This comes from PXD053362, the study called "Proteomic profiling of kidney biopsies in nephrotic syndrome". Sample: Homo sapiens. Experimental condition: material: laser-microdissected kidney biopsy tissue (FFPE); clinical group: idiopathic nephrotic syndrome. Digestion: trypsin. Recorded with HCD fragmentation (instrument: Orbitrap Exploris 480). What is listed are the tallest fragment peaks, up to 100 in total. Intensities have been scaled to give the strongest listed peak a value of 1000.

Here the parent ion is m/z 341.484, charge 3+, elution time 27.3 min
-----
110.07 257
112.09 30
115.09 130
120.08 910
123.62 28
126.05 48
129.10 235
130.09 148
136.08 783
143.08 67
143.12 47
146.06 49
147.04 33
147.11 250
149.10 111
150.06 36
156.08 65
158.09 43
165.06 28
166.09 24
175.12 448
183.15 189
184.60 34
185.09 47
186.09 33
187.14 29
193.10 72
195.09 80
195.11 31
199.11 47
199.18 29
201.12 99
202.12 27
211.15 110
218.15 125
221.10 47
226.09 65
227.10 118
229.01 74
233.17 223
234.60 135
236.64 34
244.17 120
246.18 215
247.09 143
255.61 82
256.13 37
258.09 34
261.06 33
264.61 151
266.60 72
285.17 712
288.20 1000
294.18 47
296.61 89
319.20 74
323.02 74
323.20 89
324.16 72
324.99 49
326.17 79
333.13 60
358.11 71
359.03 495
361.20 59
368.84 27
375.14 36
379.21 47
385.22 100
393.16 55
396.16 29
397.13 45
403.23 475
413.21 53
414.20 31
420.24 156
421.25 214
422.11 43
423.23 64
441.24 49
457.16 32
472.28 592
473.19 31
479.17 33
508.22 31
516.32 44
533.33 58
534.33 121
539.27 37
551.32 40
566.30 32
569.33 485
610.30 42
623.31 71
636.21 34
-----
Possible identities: {"DM(ox)HGYDIR": 0.95}
PTMs: oxidation on M2
Molecular formula: C42H63N13O15S
Bonds covered: 5 of 7
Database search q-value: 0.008
Protein's organism: Homo sapiens
Matched peaks:
288.20,y2
136.08,Y immonium
403.23,y3
175.12,y1
110.07,H immonium
385.22,y3-H2O
623.31,y5
158.09,y1-NH3
457.16,b4
112.09,R-NH3 immonium